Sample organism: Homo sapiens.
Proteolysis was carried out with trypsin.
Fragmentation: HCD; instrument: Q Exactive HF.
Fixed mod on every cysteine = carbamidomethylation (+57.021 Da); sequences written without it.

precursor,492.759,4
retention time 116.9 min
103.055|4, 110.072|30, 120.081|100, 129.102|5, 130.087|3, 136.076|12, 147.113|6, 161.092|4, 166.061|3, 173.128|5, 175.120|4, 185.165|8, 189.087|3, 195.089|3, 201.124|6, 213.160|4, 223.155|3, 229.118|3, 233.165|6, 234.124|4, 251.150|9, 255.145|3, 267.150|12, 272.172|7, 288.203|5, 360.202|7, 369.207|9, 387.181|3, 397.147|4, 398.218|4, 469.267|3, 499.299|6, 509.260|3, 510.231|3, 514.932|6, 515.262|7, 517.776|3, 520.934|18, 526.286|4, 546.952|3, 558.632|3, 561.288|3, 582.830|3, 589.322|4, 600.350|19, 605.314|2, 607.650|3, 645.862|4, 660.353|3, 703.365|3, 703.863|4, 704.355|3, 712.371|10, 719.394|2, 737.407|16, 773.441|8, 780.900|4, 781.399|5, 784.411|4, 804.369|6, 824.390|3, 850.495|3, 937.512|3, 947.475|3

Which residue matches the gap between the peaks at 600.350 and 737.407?
Peak-to-peak difference 137.057; matches histidine (H), residue mass 137.059.

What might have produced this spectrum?
* FFLHGSDLNSLHTNLPR - firm, 99%

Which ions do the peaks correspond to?
175.120 is y1; 272.172 is y2; 499.299 is y4; 600.350 is y5; 737.407 is y6; 369.207 is y6(2+); 850.495 is y7; 469.267 is y8(2+); 526.286 is y9(2+); 582.830 is y10(2+); 712.371 is y13(2+); 780.900 is y14(2+); 520.934 is y14(3+); 558.632 is y15(3+); 607.650 is y16(3+); 804.369 is b7; 255.145 is y2-NH3; 719.394 is y6-H2O; 360.202 is y6-H2O(2+); 517.776 is y9-NH3(2+); 703.365 is y13-H2O(2+); 703.863 is y13-NH3(2+); 267.150 is a2; 173.128 is internal SL-CO; 195.089 is internal HG; 201.124 is internal SL; 223.155 is internal LH-CO; 229.118 is internal DL; 251.150 is internal LH; 397.147 is internal HGSD; 398.218 is internal FLH; 110.072 is immonium H; 120.081 is immonium F; 781.399 is y14(2+) iso1

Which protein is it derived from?
Alpha-tocopherol transfer protein-like (TTPAL, Q9BTX7), residues 251 to 267.

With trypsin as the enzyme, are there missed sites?
None.

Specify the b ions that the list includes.
b7.

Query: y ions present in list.
y1, y2, y4, y5, y6, y7, y8, y9, y10, y13, y14, y15 and y16.